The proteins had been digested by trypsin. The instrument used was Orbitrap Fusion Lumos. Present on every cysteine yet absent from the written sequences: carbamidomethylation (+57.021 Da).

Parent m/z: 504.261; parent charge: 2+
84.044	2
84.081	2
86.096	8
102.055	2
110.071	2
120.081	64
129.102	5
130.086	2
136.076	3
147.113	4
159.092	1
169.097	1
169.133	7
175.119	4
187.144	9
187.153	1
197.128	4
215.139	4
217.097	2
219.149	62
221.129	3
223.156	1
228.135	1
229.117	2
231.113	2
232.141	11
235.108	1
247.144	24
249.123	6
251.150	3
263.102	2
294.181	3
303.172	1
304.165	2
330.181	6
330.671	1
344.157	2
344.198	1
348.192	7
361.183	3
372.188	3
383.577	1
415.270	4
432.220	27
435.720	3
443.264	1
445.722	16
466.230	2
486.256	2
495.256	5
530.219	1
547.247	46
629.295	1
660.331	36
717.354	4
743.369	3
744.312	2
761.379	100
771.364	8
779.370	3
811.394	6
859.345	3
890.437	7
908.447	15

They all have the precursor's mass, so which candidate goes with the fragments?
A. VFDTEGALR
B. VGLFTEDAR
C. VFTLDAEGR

C (VFTLDAEGR).

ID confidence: very strong
Ion assignments:
* 84.04 = immonium E-18
* 86.10 = immonium L/I
* 102.06 = immonium E
* 120.08 = immonium F
* 175.12 = y_1
* 187.14 = internal TL-28
* 197.13 = internal TL-18
* 215.14 = internal TL
* 219.15 = a_2
* 221.13 = internal FT-28
* 229.12 = internal LD
* 231.11 = internal FT-18
* 232.14 = y_2
* 247.14 = b_2
* 249.12 = internal FT
* 330.18 = b_3-18
* 330.67 = y_6^2+
* 344.16 = y_3-17
* 348.19 = b_3
* 361.18 = y_3
* 372.19 = y_7-18^2+
* 432.22 = y_4
* 443.26 = b_4-18
* 445.72 = y_8-18^2+
* 495.26 = parent-18^2+
* 530.22 = y_5-17
* 547.25 = y_5
* 660.33 = y_6
* 743.37 = y_7-18
* 761.38 = y_7
* 890.44 = y_8-18
* 908.45 = y_8